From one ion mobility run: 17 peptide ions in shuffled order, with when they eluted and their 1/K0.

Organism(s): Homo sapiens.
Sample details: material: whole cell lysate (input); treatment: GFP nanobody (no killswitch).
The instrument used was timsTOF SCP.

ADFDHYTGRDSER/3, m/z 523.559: 14.6 min, 1/K0 0.813
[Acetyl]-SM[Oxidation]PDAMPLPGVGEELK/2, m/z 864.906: 45.8 min, 1/K0 1.107
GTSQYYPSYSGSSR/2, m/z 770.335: 20.0 min, 1/K0 1.008
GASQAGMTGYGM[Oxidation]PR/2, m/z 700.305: 23.6 min, 1/K0 0.963
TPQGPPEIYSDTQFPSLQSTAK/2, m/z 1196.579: 41.2 min, 1/K0 1.286
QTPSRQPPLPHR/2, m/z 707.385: 13.9 min, 1/K0 0.972
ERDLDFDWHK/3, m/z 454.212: 27.2 min, 1/K0 0.744
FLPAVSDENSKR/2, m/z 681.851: 21.0 min, 1/K0 1.016
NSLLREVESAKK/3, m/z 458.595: 22.8 min, 1/K0 0.736
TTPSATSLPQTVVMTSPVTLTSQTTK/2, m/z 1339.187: 45.8 min, 1/K0 1.398
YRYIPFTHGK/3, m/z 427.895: 22.8 min, 1/K0 0.747
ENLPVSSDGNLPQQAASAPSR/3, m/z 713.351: 28.7 min, 1/K0 0.905
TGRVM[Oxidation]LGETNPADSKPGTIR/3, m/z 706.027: 20.5 min, 1/K0 0.939
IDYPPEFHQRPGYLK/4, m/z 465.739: 30.2 min, 1/K0 0.804
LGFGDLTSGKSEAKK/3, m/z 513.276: 25.3 min, 1/K0 0.771
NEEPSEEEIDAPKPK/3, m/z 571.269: 17.9 min, 1/K0 0.872
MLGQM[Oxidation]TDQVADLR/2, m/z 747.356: 36.3 min, 1/K0 1.012